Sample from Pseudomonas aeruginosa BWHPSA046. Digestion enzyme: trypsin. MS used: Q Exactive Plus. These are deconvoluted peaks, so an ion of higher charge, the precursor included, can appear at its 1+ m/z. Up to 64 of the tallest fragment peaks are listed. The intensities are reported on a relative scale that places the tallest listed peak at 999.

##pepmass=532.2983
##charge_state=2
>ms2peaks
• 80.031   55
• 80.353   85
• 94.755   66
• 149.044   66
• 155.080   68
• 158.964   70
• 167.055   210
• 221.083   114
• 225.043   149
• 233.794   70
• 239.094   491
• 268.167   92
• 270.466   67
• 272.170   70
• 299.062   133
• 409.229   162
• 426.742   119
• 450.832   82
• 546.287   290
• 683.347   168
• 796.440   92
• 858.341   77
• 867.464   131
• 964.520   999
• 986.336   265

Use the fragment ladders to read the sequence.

The precursor at m/z 532.2983 with charge 2+ has a neutral mass of 1062.582 Da.

y ions, from the C-terminus, starting at water plus a proton (19.018):
y2 272.170: +253.152 = a gap consistent with P + R
y3 409.229: +137.059 = H
y4 546.287: +137.058 = H
y5 683.347: +137.060 = H
y6 796.440: +113.093 = L/I
y7 867.464: +71.024 = A
y8 964.520: +97.056 = P
From the end of the y ladder to the whole peptide (MH+): 99.07 = V

What the steps support is VPALHHH<253.152>; they leave the rest open. I and L are not distinguished.

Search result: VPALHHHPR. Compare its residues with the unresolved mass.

Gap 253.152 -> PR (253.154)
The whole peptide comes to 1062.584 Da, against 1062.582 measured.

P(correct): 99%
Annotation: 272.170 = y2; 409.229 = y3; 546.287 = y4; 683.347 = y5; 796.440 = y6; 867.464 = y7; 964.520 = y8; 268.167 = b3